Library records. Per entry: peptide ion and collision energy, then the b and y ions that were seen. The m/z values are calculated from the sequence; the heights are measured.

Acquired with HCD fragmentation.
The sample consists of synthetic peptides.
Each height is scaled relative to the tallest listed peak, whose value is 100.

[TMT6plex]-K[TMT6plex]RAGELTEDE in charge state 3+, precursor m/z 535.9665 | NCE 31
[148.060, 42] y1 | [263.087, 55] y2 | [500.819, 18] b5++ | [557.361, 18] b6++ |
[607.885, 36] b7++ | [672.406, 100] b8++ | [729.919, 85] b9++

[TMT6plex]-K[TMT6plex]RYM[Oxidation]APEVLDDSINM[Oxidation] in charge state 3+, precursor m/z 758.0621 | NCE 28
[166.053, 46] y1 | [280.096, 99] y2 | [393.180, 6] y3 | [527.318, 3] b4++ |
[562.836, 4] b5++ | [587.428, 3] b1 | [675.884, 18] b7++ | [725.418, 67] b8++ |
[781.960, 27] b9++ | [839.474, 30] b10++ | [896.987, 53] b11++ | [940.503, 100] b12++ |
[997.045, 62] b13++ | [1054.067, 31] b14++

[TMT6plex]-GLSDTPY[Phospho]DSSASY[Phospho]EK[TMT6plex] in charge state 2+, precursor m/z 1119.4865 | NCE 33
[287.192, 8] b1 | [376.276, 37] y1 | [400.276, 18] b2 | [487.308, 13] b3 |
[505.318, 11] y2 | [602.335, 100] b4 | [703.382, 39] b5 | [835.380, 16] y4 |
[906.417, 8] y5 | [993.449, 8] y6 | [1080.481, 61] y7 | [1158.492, 24] b8 |
[1535.591, 10] y10 | [1636.638, 11] y11

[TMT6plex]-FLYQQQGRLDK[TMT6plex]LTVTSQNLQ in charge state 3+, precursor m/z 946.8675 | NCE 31
[147.076, 57] y1 | [260.160, 35] y2 | [374.203, 9] y3 | [377.239, 30] b1 |
[490.323, 26] b2 | [502.262, 4] y4 | [625.846, 13] b8++ | [653.386, 17] b3 |
[739.901, 100] b10++ | [781.445, 13] b4 | [909.503, 9] b5 | [918.530, 9] b11++ |
[975.072, 9] b12++ | [1025.596, 17] b13++ | [1029.579, 9] y16++ | [1037.562, 4] b6 |
[1075.130, 17] b14++ | [1093.608, 4] y17++ | [1125.654, 13] b15++ | [1169.170, 9] b16++ |
[1175.140, 13] y18++ | [1231.682, 9] y19++ | [1233.199, 17] b17++ | [1290.221, 30] b18++ |
[1346.763, 9] b19++ | [1360.800, 13] y10

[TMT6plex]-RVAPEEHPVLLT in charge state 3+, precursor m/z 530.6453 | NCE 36
[120.066, 2] y1 | [233.150, 2] y2 | [391.740, 4] b5++ | [456.261, 23] b6++ |
[524.790, 100] b7++ | [556.377, 1] b3 | [573.317, 10] b8++ | [622.851, 12] b9++ |
[679.393, 2] b10++ | [782.472, 3] b5 | [911.515, 20] b6 | [1048.574, 6] b7

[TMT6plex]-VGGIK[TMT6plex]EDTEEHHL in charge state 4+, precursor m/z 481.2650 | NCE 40
[132.102, 3] y1 | [203.614, 1] y3++ | [269.161, 46] y2 | [329.239, 11] b1 |
[383.180, 1] y6++ | [386.260, 25] b2 | [406.220, 10] y3 | [443.282, 100] b3 |
[457.315, 76] b5++ | [505.215, 2] y8++ | [521.837, 16] b6++ | [535.262, 6] y4 |
[556.366, 8] b4 | [579.350, 38] b7++ | [629.874, 3] b8++ | [664.305, 5] y5 |
[683.844, 1] y9++ | [694.395, 2] b9++ | [758.917, 2] b10++ | [765.353, 3] y6 |
[880.380, 2] y7

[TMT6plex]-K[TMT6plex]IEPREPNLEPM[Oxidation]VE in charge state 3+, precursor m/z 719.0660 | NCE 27
[148.060, 10] y1 | [247.129, 18] y2 | [294.218, 2] b1++ | [394.164, 3] y3 |
[415.281, 11] b3++ | [491.217, 42] y4 | [541.858, 1] b5++ | [587.428, 2] b1 |
[606.379, 5] b6++ | [711.927, 6] b8++ | [768.469, 9] b9++ | [829.555, 7] b3 |
[832.990, 100] b10++ | [881.517, 2] b11++ | [955.034, 15] b12++ | [1004.569, 1] b13++

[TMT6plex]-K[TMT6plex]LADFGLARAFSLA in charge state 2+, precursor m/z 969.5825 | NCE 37
[203.139, 4] y2 | [587.428, 39] b1 | [602.379, 24] b7++ | [637.897, 20] b8++ |
[664.378, 4] y6 | [700.512, 13] b2 | [715.948, 16] b9++ | [735.415, 7] y7 |
[751.466, 5] b10++ | [771.549, 9] b3 | [825.001, 4] b11++ | [848.499, 2] y8 |
[868.517, 11] b12++ | [886.576, 68] b4 | [905.520, 9] y9 | [925.059, 7] b13++ |
[1033.645, 4] b5 | [1052.589, 100] y10 | [1090.666, 8] b6 | [1167.616, 9] y11 |
[1203.750, 7] b7 | [1238.653, 9] y12 | [1351.737, 14] y13